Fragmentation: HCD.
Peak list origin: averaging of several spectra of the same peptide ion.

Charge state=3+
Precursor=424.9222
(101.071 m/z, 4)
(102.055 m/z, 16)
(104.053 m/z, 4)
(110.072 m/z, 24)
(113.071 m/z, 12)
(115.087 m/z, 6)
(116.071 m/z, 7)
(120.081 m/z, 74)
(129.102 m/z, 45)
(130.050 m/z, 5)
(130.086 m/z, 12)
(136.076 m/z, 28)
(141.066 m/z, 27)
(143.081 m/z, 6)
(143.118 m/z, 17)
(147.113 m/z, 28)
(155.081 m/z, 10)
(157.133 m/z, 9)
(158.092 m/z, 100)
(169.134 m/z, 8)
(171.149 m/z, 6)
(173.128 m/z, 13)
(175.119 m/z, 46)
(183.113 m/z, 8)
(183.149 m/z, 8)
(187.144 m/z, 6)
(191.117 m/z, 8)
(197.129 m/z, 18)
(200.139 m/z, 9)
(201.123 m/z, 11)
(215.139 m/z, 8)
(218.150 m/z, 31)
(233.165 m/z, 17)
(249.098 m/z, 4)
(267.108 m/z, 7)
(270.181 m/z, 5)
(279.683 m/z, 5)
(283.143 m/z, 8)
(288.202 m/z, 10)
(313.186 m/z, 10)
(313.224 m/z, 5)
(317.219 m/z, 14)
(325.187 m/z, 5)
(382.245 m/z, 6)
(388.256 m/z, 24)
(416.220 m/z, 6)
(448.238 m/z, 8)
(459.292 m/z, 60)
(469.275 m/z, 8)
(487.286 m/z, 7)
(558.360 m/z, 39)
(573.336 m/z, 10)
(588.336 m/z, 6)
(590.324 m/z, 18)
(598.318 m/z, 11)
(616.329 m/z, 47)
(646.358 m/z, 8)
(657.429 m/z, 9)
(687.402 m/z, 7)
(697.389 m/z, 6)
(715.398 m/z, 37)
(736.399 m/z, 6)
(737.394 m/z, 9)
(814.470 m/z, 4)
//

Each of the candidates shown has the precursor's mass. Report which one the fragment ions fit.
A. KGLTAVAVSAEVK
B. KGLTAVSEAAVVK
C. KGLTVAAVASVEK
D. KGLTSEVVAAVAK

The answer is D. In terms of matched b and y ions, the counts are 1 for A, 2 for B, 1 for C and 12 for D.

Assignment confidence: 99%
Assigned peaks:
459.292 y5
616.329 b6
129.102 y1-H2O
558.360 y6
715.398 b7
218.150 y2
147.113 y1
388.256 y4
102.055 imm(E)
317.219 y3
130.086 y1-NH3
201.123 y2-NH3
598.318 b6-H2O
313.186 int. AAVA
657.429 y7
200.139 y2-H2O
469.275 b5-H2O
687.402 a7
487.286 b5
697.389 b7-H2O
382.245 b4-H2O
588.336 a6
270.181 int. VVA
279.683 y6++
814.470 b8